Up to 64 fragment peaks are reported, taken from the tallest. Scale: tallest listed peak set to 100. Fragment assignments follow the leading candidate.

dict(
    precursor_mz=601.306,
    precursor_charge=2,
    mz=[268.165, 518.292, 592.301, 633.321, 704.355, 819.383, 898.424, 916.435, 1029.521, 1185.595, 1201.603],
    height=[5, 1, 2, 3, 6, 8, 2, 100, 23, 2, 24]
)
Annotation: {"b3-H2O": 268.165, "y3": 518.292, "prec-H2O²⁺": 592.301, "y4": 633.321, "y5": 704.355, "y6": 819.383, "y7-H2O": 898.424, "y7": 916.435, "y8": 1029.521, "prec": 1201.603}
Possible sequences:
* ATLPDADK(+86.04)ER (0.90)
Modifications: hydroxyisobutyrylation on K8; Elemental formula: C50H84N14O20; Monoisotopic mass: 1200.5986 Da; Matched intensity: 99%; Source protein: Alpha-actinin-1 (Actn1, Q7TPR4); Species: Mus musculus; Precursor neutral mass: 1200.597 Da

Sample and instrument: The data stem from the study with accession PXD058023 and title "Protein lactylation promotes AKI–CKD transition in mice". The sample analysed here came from Mus musculus. The sample: material: kidney. For digestion, trypsin was used. The peptides were measured on timsTOF Pro. Fragments with a clear isotope pattern were recalculated as singly charged ions.